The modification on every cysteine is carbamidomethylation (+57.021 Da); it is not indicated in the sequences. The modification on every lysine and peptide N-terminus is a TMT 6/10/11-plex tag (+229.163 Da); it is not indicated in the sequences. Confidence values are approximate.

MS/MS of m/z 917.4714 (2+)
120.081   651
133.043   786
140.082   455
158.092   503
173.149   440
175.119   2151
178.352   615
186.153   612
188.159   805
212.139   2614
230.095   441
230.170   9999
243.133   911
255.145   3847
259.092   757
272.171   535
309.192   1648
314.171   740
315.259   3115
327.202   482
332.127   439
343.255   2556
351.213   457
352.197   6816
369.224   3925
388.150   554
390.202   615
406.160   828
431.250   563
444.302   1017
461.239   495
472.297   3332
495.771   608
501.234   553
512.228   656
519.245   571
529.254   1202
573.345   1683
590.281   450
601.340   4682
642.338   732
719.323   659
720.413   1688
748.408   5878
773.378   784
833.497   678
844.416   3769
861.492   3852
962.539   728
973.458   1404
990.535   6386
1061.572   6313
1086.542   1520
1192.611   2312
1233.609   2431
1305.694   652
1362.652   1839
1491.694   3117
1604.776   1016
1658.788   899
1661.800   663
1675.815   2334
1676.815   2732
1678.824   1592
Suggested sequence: IEEFLEAMLCPPR
Match confidence: confident
Molecular formula: C79[13C]4H133N18[15N]O23S2
Calculated mass: 1832.9368 Da
Mass error: -4.6 ppm
Intensity explained: 83%
Bonds covered: 12 of 12
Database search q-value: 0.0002
Protein: Chloride intracellular channel protein 1 (Clic1, Q9Z1Q5)
Species: Mus musculus
Observed mass: 1832.928 Da
Order taken from the database: none
Explained peaks:
  120.081 imm F
  133.043 imm C(cam)
  158.092 y1-NH3
  175.119 y1
  230.170 tag ion
  243.133 internal LE
  255.145 y2-NH3
  259.092 internal EE
  272.171 y2
  314.171 internal LEA
  315.259 a1
  332.127 internal EAM
  343.255 b1
  351.213 y3-H2O
  352.197 y3-NH3
  369.224 y3
  388.150 internal EEF-H2O
  390.202 internal EFL
  406.160 internal EEF
  444.302 a2
  461.239 internal FLEA
  472.297 b2
  512.228 y4-NH3
  519.245 internal EEFL
  529.254 y4
  573.345 a3
  601.340 b3
  642.338 y5
  720.413 a4
  748.408 b4
  773.378 y6
  833.497 a5
  844.416 y7
  861.492 b5
  962.539 a6
  973.458 y8
  990.535 b6
  1061.572 b7
  1086.542 y9
  1192.611 b8
  1233.609 y10
  1305.694 b9
  1362.652 y11
  1491.694 y12

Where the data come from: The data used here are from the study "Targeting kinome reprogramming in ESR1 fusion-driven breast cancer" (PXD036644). The study's record names Homo sapiens and Mus musculus. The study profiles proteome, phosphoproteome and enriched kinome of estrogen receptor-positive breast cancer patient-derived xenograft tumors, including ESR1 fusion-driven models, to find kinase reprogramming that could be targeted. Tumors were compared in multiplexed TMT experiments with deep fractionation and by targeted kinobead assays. Conditions of this sample: material: patient-derived xenograft tumor; clinical group: ER-positive breast cancer; fraction: 05. Enzyme used for proteolysis: trypsin. MS2 spectra: HCD, acquired on LTQ Orbitrap.